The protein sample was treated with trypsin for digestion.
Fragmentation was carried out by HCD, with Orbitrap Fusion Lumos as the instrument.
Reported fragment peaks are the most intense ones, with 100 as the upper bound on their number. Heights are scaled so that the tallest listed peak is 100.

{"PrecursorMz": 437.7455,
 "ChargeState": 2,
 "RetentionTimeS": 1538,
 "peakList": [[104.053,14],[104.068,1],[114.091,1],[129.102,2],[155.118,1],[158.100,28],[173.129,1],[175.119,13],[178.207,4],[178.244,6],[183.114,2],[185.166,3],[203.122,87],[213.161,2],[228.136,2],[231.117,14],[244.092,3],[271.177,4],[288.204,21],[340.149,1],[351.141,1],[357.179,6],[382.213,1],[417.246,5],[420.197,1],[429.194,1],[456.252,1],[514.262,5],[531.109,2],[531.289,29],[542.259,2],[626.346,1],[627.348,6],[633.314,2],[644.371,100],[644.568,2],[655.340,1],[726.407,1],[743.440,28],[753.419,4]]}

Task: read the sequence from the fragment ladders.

The precursor sits at m/z 437.7455 with charge 2+, so the neutral mass is 873.476 Da.

y fragments, read from the C-terminus, starting with one water and one proton (19.018):
y1 175.119: +156.101 = R
y2 288.204: +113.085 = L/I
y3 417.246: +129.042 = E
y4 531.289: +114.043 = N
y5 644.371: +113.082 = L/I
y6 743.440: +99.069 = V
The gap from the last y ion to the whole peptide (MH+) is 131.04, which corresponds to M

For the matched peptide, MVLNEIR, the calculated mass is 873.474 Da. The masses do not tell L from I, so that choice is not read from the ladders.

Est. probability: 99%
Fragment ions:
m/z 644.371: y5
m/z 203.122: a2
m/z 531.289: y4
m/z 743.440: y6
m/z 288.204: y2
m/z 104.053: immonium M
m/z 231.117: b2
m/z 175.119: y1
m/z 357.179: int. LNE
m/z 627.348: y5-NH3
m/z 514.262: y4-NH3
m/z 417.246: y3
m/z 271.177: y2-NH3
m/z 185.166: int. VL-CO
m/z 244.092: int. NE
m/z 228.136: int. LN
m/z 213.161: int. VL